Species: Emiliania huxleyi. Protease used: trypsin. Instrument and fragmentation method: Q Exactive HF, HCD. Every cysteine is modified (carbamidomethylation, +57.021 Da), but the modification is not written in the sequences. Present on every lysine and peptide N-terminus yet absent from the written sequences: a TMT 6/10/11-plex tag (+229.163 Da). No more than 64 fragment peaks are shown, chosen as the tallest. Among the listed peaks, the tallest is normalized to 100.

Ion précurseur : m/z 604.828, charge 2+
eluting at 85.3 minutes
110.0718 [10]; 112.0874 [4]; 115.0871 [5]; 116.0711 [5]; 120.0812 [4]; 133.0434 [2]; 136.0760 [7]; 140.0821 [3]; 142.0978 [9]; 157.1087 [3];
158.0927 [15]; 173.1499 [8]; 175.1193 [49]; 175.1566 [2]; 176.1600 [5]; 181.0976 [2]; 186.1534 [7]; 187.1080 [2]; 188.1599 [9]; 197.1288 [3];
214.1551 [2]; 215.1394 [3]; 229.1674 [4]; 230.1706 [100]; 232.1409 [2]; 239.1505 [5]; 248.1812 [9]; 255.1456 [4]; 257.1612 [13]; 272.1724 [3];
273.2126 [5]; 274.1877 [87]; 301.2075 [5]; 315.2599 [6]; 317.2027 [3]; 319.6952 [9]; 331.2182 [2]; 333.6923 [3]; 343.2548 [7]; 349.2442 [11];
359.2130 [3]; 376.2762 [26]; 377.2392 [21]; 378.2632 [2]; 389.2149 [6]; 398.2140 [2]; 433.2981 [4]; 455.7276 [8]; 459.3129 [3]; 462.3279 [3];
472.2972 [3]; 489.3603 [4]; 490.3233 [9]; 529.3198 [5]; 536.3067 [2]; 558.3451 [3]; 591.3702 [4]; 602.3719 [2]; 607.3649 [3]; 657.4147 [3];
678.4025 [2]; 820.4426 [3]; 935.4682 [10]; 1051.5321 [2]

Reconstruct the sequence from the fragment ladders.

For the precursor at m/z 604.828 in charge state 2+, the neutral mass is 1207.641 Da.

y ladder, starting at 19.018 for water plus a proton, read from the C-terminus:
y1 175.1193: +156.1015 = R
y2 274.1877: +99.0684 = V
y3 389.2149: +115.0272 = D
Delta mass, final y ion to intact peptide (MH+): 819.43 = an unread stretch

From a start of one proton (1.007), the b ions read from the N-terminal end:
b1 377.2392: +376.2319 = F with the terminal +229.16
b2 490.3233: +113.0841 = L/I
b3 591.3702: +101.0469 = T
b5 820.4426: +229.0724 = possibly D + N (order not shown)
b6 935.4682: +115.0256 = D
Final b -> MH+ less water: 255.17 = possibly R + V (order not shown)

These steps get as far as FLT<gap 229.0724>DVR, leaving the gaps open. L is written for L/I.

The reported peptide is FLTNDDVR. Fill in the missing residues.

Gap 229.0724 -> ND (229.070)
Total: 1207.640 Da calculated, 1207.641 Da from the precursor.

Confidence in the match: confident
Ions assigned: 175.1193 y1+, 274.1877 y2+, 389.2149 y3+, 377.2392 b1+, 490.3233 b2+, 591.3702 b3+, 820.4426 b5+, 935.4682 b6+, 157.1087 y1-H2O+, 158.0927 y1-NH3+, 257.1612 y2-NH3+, 349.2442 a1+, 462.3279 a2+, 197.1288 internal LT-H2O, 215.1394 internal LT, 112.0874 immonium R-NH3, 120.0812 immonium F, 230.1706 tag ion